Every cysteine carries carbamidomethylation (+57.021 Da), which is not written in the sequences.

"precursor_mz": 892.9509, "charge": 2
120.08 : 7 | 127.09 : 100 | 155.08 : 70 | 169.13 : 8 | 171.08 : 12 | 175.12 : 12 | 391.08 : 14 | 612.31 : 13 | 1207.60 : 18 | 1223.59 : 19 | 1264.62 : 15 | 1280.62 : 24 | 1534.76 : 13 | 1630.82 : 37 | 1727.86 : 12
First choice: GPPGPVGPP[+15.9949]GLAGPP[+15.9949]GESGR
Match confidence: 30%
Alternative assignments: none
Ion assignments: a2+ 127.09 | b2+ 155.08 | int P[+15.9949]G 171.08 | y1+ 175.12 | y13++ 612.31 | y13+ 1223.59 | y14+ 1280.62 | y18+ 1630.82 | y19+ 1727.86

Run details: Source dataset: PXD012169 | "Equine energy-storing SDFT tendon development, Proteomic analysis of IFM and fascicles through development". Species of origin: Equus caballus. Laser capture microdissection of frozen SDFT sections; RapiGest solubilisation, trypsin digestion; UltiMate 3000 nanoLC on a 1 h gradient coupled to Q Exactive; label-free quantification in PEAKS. Experimental condition: material: superficial digital flexor tendon fascicles; time: 0 days (not weight-bearing). Proteolytic enzyme: trypsin. Spectra from Q Exactive.